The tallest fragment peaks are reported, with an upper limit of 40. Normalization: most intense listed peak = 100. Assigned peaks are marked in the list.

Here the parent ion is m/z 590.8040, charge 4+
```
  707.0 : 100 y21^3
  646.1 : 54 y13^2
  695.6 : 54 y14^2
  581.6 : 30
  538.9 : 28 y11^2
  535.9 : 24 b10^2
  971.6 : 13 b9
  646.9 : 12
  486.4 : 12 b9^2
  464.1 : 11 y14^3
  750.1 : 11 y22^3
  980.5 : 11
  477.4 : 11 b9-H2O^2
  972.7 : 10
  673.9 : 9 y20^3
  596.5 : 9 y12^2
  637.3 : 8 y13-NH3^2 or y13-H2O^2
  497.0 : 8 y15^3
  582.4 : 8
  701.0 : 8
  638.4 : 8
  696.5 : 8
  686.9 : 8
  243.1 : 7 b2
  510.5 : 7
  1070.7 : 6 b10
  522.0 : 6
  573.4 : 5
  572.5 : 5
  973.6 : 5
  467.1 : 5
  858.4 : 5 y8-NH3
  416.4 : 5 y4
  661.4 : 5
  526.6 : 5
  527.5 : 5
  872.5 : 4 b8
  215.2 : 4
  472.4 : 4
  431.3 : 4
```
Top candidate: IEVGKDETVVVDGSGSKEDIAGR (99%)
Chemical formula: C98H166N28O39; Intensity explained: 70%; Cleavages seen: 9 of 22; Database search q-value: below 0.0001

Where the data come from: The study covers Bathymodiolus thermophilus and Bathymodiolus azoricus. Proteins were cut into peptides with trypsin. Fragment tolerance: 0.5 m/z.